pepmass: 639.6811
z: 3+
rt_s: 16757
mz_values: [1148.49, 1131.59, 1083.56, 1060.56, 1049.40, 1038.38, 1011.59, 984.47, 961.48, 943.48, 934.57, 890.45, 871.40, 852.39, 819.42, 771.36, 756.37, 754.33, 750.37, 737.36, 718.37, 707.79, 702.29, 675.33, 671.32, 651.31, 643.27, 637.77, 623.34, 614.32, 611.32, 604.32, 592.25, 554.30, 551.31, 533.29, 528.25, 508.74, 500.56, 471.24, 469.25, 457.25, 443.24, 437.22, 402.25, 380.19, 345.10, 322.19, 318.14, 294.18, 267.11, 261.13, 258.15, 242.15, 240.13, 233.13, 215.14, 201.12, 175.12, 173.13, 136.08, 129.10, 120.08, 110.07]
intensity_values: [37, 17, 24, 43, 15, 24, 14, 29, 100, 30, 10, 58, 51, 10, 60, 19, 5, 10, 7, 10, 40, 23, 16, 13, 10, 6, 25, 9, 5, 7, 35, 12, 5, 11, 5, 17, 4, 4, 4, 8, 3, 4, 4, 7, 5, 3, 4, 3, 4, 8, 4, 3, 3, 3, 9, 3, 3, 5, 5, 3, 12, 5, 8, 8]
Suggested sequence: ASVLSSLGAAVAATNAMVQR
Probability: 99%
Lower-ranked matches: none
Modifications: none
Calculated mass: 1916.0149 Da
Error: +3.4 ppm
Matched intensity: 44%
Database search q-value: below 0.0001
Source protein: Protein SEY1 homolog (BN1205_100080, A0A125YGV4)
Position in protein: 316-335
Organism: Toxoplasma gondii
Measured neutral mass: 1916.021 Da
Residues whose order the peaks leave open: A1-V3, L4-A9, V18-Q19
Labelled peaks: 961.48 (y9), 819.42 (y7), 890.45 (y8), 1060.56 (y10), 718.37 (y6), 943.48 (y9-H2O), 1131.59 (y11), 533.29 (y4), 604.32 (y5), 240.13 (b3-H2O), 437.22 (y8-NH3 2+), 402.25 (y3), 175.12 (y1), 201.12 (LS internal), 173.13 (LS-CO internal), 258.15 (b3), 242.15 (LGA internal)

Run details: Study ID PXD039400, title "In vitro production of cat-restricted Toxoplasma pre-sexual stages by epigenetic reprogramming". The study covers Homo sapiens and Toxoplasma gondii RH. Recorded for this sample: strain: RH AP2XII-1 mAID / AP2XI-2 mAID; material: infected human foreskin fibroblast cells; genotype: AP2XII-1 and AP2XI-2 conditional double knockdown (auxin-inducible degron); treatment: indole-3-acetic acid (AP2 depletion); time: 48 h; medium: DMEM with 10% fetal bovine serum. Proteins were cut into peptides with trypsin. Spectra from Q Exactive HF.